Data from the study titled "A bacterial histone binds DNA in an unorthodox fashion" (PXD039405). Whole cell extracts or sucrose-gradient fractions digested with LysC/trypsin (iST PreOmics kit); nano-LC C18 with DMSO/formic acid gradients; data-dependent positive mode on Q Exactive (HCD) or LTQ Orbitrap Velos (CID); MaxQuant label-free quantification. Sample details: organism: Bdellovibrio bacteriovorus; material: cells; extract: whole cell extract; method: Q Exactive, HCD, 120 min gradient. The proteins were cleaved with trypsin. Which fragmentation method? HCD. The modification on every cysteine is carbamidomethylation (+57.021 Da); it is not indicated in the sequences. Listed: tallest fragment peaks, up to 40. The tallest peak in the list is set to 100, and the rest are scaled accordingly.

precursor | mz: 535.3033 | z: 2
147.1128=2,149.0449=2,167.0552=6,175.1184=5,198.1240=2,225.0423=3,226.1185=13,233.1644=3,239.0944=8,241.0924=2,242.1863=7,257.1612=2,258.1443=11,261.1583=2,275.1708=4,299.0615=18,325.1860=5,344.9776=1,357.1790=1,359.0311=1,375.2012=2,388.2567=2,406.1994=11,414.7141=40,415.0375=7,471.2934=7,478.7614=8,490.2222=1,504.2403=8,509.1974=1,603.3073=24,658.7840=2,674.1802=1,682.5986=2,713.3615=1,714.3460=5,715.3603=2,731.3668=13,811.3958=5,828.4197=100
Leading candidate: IKPQVEAER
Confidence: confident, 99%
Other contenders: n/a
Mods: none
Bonds covered: 7 of 8
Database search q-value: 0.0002
Protein match: Protein translocase subunit SecA (secA, Q6MR29)
Position in protein: 524-532
Species: Bdellovibrio bacteriovorus
Measured neutral mass: 1068.592 Da
Ion assignments:
- 175.12: y(1)
- 198.12: int. PQ-CO
- 226.12: int. PQ
- 242.19: b(2)
- 275.17: b(5)-NH3 2+
- 325.19: int. PQV
- 357.18: y(6)-H2O 2+
- 375.20: y(3)
- 406.20: y(7)-NH3 2+
- 414.71: y(7) 2+
- 478.76: y(8) 2+
- 504.24: y(4)
- 603.31: y(5)
- 713.36: y(6)-H2O
- 714.35: y(6)-NH3
- 731.37: y(6)
- 811.40: y(7)-NH3
- 828.42: y(7)